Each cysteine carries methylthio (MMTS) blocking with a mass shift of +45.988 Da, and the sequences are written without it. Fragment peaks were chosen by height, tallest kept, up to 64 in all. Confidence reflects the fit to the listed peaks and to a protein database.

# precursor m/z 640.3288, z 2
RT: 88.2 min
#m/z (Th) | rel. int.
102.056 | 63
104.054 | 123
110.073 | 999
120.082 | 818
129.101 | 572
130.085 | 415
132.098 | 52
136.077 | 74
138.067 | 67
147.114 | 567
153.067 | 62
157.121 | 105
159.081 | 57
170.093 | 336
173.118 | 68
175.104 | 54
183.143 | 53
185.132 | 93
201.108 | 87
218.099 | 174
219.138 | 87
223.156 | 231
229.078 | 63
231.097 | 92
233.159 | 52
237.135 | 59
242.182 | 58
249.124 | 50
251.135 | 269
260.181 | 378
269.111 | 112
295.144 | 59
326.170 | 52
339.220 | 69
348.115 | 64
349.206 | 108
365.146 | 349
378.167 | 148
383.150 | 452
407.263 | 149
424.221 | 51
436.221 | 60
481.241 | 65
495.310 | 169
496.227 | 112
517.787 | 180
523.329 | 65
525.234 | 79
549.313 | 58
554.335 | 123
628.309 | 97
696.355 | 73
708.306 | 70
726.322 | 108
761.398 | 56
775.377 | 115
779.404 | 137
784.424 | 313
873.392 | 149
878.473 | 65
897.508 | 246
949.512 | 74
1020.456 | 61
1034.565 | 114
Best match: NMHITEFFLK
Match probability: 99%
Other contenders: none in contention
Calculated mass: 1278.6431 Da
Matched intensity: 60%
Observed mass: 1278.643 Da
Order not fixed by the main ion series: N1-M2, T5-E6
Marked peaks: 102.06 immonium E, 104.05 immonium M, 110.07 immonium H, 120.08 immonium F, 129.10 y1-H2O+, 130.09 y1-NH3+, 147.11 y1+, 218.10 a2+, 231.10 int(TE), 295.14 int(FF), 378.17 int(TEF), 383.15 b3+, 407.26 y3+, 481.24 int(HITE), 496.23 b4+, 517.79 y8++, 525.23 int(TEFF), 554.34 y4+, 708.31 b6-H2O+, 726.32 b6+, 784.42 y6+, 873.39 b7+, 897.51 y7+, 1020.46 b8+, 1034.57 y8+

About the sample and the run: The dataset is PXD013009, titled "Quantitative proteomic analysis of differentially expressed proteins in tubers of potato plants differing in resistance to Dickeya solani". Source species: Solanum tuberosum. The study compares tuber proteomes of potato cultivars and diploid Solanum hybrid clones that are highly resistant or susceptible to the soft-rot bacterium Dickeya solani. Tubers were wounded and inoculated with bacteria, mock-inoculated with water, or left intact, and sampled 8 hours later for label-free proteomics. Sample conditions: material: tuber tissue. Proteins were subjected to digestion with trypsin. The data come from Q Exactive.